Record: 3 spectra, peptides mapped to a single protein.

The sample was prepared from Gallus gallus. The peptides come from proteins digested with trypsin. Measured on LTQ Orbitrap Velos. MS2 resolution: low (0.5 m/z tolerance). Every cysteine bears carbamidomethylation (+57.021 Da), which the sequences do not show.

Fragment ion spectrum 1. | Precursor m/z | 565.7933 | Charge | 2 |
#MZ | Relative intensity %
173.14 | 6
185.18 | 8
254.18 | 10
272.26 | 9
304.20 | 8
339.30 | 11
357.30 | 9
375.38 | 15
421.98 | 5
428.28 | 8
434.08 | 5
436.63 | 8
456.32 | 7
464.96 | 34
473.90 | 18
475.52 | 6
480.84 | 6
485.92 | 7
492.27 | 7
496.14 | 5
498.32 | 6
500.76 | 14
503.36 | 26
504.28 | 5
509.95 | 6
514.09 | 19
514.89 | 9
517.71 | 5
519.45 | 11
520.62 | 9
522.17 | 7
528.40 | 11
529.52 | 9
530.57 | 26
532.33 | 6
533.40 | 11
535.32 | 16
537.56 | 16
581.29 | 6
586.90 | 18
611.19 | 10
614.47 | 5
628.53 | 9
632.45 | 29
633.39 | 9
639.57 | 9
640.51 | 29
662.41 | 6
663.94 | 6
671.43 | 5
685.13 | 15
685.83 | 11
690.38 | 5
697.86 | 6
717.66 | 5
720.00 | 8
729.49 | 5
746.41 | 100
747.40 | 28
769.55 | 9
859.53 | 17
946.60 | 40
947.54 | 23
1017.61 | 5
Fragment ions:
- 304.20: y2
- 375.38: y3
- 503.36: y4
- 632.45: y5
- 746.41: y6
- 859.53: y7
- 946.60: y8
- 473.90: y8^2+
- 1017.61: y9
- 185.18: b2
- 272.26: b3
- 628.53: b6
- 614.47: y5-18
- 729.49: y6-17
- 464.96: y8-18^2+
- 254.18: b3-18
- 357.30: y3-18 or a4
- 504.28: y4 isotope
- 633.39: y5 isotope
- 747.40: y6 isotope
- 947.54: y8 isotope
Shortlist:
- LASINEQAER (0.99)

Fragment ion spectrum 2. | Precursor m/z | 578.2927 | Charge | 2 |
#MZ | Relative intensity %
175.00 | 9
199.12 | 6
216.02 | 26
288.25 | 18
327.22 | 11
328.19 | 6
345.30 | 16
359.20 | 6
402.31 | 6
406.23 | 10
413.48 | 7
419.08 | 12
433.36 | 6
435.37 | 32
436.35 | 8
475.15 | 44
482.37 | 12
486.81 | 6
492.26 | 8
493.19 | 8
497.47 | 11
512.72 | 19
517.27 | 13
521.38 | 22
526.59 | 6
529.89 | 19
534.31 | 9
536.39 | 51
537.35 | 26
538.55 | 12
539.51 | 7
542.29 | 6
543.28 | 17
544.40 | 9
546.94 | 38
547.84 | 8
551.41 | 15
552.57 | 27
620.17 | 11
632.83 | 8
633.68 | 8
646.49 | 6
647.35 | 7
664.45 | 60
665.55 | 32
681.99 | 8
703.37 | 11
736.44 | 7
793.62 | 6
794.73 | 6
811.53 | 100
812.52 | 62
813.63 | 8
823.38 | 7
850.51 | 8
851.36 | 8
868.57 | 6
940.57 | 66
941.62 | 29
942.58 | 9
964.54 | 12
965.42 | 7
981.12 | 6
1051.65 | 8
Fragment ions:
- 288.25: y2
- 435.37: y3
- 536.39: y4
- 664.45: y5
- 811.53: y6
- 406.23: y6^2+
- 940.57: y7
- 521.38: y8^2+
- 216.02: b2
- 345.30: b3
- 492.26: b4
- 868.57: b7
- 646.49: y5-18
- 647.35: y5-17
- 793.62: y6-18
- 199.12: b2-17
- 327.22: b3-18
- 703.37: b6-18
- 850.51: b7-18
- 851.36: b7-17
- 964.54: b8-17
- 436.35: y3 isotope
- 665.55: y5 isotope
- 812.52: y6 isotope
- 941.62: y7 isotope
- 965.42: b8-17 isotope
Shortlist:
- NTEFQTFIR (0.99)

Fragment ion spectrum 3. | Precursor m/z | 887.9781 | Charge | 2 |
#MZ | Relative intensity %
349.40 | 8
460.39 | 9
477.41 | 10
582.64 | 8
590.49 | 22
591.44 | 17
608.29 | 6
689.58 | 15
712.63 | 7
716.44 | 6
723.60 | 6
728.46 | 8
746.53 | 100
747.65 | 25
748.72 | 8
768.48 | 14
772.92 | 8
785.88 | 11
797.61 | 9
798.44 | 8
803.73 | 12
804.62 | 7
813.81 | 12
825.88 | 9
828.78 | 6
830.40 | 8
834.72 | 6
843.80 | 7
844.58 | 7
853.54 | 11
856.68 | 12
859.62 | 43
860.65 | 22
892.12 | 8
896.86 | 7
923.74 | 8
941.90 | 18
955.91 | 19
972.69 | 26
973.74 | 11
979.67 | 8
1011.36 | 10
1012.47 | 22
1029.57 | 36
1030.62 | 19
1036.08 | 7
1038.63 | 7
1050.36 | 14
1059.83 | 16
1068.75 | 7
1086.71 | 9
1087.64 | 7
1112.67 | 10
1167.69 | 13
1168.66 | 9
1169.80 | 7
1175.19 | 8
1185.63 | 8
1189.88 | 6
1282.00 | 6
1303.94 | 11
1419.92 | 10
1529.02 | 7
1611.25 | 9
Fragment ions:
- 349.40: y3
- 477.41: y4
- 590.49: y5
- 689.58: y6
- 746.53: y7
- 859.62: y8
- 972.69: y9
- 1059.83: y10
- 1303.94: y12
- 716.44: b7
- 1029.57: b10
- 1086.71: b11
- 1185.63: b12
- 460.39: y4-17
- 728.46: y7-18
- 1068.75: b11-18
- 1167.69: b12-18
- 747.65: y7 isotope
- 860.65: y8 isotope
- 973.74: y9 isotope
- 1030.62: b10 isotope
- 1087.64: b11 isotope
- 1168.66: b12-18 isotope
Shortlist:
- GSLVDDESLIGVLQTTK (0.99)

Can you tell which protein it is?
Dynein axonemal heavy chain 8 (DNAH8, A0A8V0ZII5).